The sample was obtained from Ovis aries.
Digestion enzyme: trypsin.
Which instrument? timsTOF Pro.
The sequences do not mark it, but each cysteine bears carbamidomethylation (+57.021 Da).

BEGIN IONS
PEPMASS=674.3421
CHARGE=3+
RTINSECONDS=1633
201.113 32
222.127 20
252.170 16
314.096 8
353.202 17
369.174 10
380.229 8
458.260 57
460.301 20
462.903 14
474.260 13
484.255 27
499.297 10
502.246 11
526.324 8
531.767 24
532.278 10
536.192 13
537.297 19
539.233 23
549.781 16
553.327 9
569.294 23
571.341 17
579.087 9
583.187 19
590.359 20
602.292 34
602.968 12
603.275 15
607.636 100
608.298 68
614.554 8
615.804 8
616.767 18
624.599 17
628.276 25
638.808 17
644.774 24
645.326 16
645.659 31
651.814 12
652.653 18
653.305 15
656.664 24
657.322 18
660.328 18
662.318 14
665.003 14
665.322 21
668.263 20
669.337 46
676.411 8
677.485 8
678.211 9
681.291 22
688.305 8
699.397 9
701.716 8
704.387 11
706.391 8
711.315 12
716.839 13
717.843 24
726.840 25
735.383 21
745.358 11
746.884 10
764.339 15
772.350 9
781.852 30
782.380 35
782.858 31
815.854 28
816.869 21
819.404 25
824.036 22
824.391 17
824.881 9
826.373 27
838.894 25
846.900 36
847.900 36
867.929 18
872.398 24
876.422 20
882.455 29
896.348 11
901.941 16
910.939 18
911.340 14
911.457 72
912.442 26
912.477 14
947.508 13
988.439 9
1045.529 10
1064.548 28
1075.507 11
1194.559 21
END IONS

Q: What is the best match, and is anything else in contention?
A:
1) SLKELQEMDKDDESLIK (prob. 99%)

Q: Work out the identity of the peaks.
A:
- y6, 704.39
- y7 +D, 819.40
- y8 +K, 947.51
- y8 2+, 474.26
- y9 2+ +D, 531.77
- y13 2+, 782.38
- y14 2+ +E, 846.90
- y15 2+ +K, 910.94
- y15 3+, 607.64
- y16 3+ +L, 645.33
- b4, 458.26
- b5 +L, 571.34
- b6 +Q, 699.40
- b12 2+, 716.84
- b14 2+ +ES, 824.88
- y11-NH3 2+, 653.31
- y15-H2O 2+, 901.94
- b5-H2O, 553.33
- b13-H2O 2+, 772.35
- b14-H2O 2+, 815.85
- b15-H2O 2+, 872.40
- y16 3+ iso1, 645.66